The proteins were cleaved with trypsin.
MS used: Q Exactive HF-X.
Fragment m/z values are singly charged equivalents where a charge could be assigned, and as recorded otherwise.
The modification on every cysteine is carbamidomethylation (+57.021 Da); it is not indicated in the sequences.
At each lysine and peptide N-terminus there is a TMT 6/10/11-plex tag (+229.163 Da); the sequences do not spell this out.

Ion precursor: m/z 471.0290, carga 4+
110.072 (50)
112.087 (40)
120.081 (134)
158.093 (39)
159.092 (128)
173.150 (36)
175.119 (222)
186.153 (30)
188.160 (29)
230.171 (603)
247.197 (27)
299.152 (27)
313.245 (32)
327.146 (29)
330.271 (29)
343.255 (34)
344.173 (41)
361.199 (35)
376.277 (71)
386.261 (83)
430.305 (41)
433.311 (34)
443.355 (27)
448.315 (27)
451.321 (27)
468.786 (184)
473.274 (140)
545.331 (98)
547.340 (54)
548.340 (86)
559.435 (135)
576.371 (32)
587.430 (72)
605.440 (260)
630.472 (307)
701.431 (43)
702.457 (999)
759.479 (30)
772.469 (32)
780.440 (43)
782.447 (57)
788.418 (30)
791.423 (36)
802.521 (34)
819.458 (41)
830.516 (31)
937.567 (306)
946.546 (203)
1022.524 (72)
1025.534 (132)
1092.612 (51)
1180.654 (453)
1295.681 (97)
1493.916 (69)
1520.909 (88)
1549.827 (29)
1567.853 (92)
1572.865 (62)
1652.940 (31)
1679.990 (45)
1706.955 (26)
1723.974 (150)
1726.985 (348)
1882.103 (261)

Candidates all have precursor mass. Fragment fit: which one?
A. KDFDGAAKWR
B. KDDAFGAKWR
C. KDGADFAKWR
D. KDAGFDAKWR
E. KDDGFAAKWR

Option C. Count the b and y ions that match: 7 for A, 7 for B, 10 for C, 8 for D and 7 for E.

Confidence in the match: 0.99
Peak assignments: y1 175.119; y2 361.199; y5^2 468.786; b1 587.430; b2 702.457; b3 759.479; b4 830.516; b5^2 473.274; b6 1092.612; b8 1520.909; y1-NH3 158.093; y2-NH3 344.173; y3-NH3 701.431; y4-NH3 772.469; a1 559.435; a4 802.521; internal FAK 576.371; R-NH3 immonium 112.087; F immonium 120.081; W immonium 159.092; tag ion 230.171